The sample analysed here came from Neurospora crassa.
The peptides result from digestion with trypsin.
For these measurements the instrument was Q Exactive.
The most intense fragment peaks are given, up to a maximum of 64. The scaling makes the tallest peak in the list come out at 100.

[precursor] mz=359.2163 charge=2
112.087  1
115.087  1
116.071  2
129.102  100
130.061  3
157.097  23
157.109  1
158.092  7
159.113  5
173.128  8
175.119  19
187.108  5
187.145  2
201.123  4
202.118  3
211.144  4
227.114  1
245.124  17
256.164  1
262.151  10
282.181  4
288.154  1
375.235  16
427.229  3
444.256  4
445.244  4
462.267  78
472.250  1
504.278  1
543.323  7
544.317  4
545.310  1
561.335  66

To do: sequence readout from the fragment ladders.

Converting the precursor at m/z 359.2163 (2+) to neutral mass gives 716.418 Da.

y ions read from the C-terminal end; the starting point is water plus a proton (19.018):
y1 175.119: +156.101 = R
y2 262.151: +87.032 = S
y3 375.235: +113.084 = L/I
y4 462.267: +87.032 = S
y5 561.335: +99.068 = V
Difference between MH+ and the last y ion: 156.09 = a gap consistent with R, or G + V

We read the b series from the N-terminus, starting from a proton (1.007):
b? 157.097: +156.090 = a gap consistent with R, or G + V
b? 256.164: +99.067 = V

From these steps alone: <gap 156.090>VSLSR. Mass does not tell L from I, so L stands for either.

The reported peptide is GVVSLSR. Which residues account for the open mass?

156.090 = GV (calculated 156.090)
The peptide's calculated mass is 716.418 Da.

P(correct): 0.99
What each peak is:
112.087,R-NH3 immonium
129.102,a2
157.097,b2
157.109,y1-H2O
158.092,y1-NH3
159.113,int VS-CO
173.128,int SL-CO
175.119,y1
187.108,int VS
201.123,int SL
245.124,y2-NH3
256.164,b3
262.151,y2
288.154,int SLS
375.235,y3
444.256,y4-H2O
445.244,y4-NH3
462.267,y4
561.335,y5